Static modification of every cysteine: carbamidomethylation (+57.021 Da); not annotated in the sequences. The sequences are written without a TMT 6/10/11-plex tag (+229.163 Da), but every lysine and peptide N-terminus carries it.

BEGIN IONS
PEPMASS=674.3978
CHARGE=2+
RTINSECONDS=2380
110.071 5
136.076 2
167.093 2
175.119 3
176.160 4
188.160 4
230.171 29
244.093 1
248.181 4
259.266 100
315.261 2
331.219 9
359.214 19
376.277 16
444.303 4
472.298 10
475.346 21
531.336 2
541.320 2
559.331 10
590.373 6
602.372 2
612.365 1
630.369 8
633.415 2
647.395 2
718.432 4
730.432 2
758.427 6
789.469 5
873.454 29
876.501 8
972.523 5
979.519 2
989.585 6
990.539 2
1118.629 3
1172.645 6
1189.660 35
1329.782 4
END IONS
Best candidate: ELSAQDVK
Confidence: 0.99
Could also be: none
PTMs: only the fixed ones; Elemental formula: C53[13C]8H104N12[15N]2O19; Mass error: -0.1 ppm; Intensity explained: 53%; Cleavages seen: 7 of 7; Protein: Tyrosine--tRNA ligase 1 (tyrS1, P22326); Position in protein: 331-338; Species: Bacillus subtilis; Order taken from the database: none
Labelled peaks: {"230.171": "intact tag", "244.093": "internal QD", "331.219": "a1", "359.214": "b1", "376.277": "y1", "444.303": "a2", "472.298": "b2", "475.346": "y2", "531.336": "a3", "541.320": "b3-H2O", "559.331": "b3", "590.373": "y3", "602.372": "a4", "630.369": "b4", "718.432": "y4", "730.432": "a5", "758.427": "b5", "789.469": "y5", "873.454": "b6", "876.501": "y6", "972.523": "b7", "989.585": "y7"}

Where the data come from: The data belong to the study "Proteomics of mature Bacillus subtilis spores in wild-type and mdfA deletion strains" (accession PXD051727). The origin of the sample is Bacillus subtilis PY79. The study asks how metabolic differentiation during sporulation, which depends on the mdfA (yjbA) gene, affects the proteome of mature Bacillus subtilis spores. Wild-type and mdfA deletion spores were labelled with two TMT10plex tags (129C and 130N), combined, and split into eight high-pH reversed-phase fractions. Experimental condition: strain: PY79; material: mature spores; extract: high pH reversed-phase peptide fraction; fraction: 2. Peptides were generated by digestion with trypsin. Instrument for these spectra: Orbitrap Fusion.